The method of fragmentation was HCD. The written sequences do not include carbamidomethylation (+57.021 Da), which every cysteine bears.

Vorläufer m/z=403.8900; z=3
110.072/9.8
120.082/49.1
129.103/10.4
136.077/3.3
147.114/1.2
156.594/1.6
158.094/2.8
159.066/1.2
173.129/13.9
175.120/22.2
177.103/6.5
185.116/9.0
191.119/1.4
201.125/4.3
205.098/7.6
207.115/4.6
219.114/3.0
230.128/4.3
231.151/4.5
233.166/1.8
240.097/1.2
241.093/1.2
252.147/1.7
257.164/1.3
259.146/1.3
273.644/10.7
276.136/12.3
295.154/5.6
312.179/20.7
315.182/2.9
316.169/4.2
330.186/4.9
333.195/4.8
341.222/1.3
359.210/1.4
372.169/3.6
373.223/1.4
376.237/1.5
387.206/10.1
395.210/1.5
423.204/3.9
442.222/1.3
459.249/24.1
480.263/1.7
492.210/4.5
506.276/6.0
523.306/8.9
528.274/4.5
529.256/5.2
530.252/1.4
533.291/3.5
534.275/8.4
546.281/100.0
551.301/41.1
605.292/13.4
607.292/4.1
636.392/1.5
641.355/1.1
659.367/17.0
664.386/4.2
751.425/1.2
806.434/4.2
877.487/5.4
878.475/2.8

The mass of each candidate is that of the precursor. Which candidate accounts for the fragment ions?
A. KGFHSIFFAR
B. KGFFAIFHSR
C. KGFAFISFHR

C
Matching b and y ions: 2 for A, 9 for B and 14 for C.

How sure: 99%
Assignments:
* 110.072 = immonium H
* 120.082 = immonium F
* 156.594 = y2²⁺
* 158.094 = y1-NH3
* 173.129 = internal IS-CO
* 175.120 = y1
* 177.103 = internal GF-CO
* 191.119 = internal FA-CO
* 201.125 = internal IS
* 205.098 = internal GF
* 219.114 = internal FA
* 230.128 = y3²⁺
* 273.644 = y4²⁺
* 276.136 = internal GFA
* 295.154 = y2-NH3
* 312.179 = y2
* 315.182 = b3-H2O
* 316.169 = b3-NH3
* 330.186 = y5²⁺
* 333.195 = b3
* 372.169 = internal SFH
* 387.206 = b4-NH3
* 395.210 = y6-NH3²⁺
* 423.204 = internal GFAF
* 442.222 = y3-NH3
* 459.249 = y3
* 523.306 = a5
* 528.274 = y4-H2O
* 529.256 = y4-NH3
* 533.291 = b5-H2O
* 534.275 = b5-NH3
* 546.281 = y4
* 551.301 = b5
* 636.392 = a6
* 641.355 = y5-H2O
* 659.367 = y5
* 664.386 = b6
* 751.425 = b7
* 806.434 = y6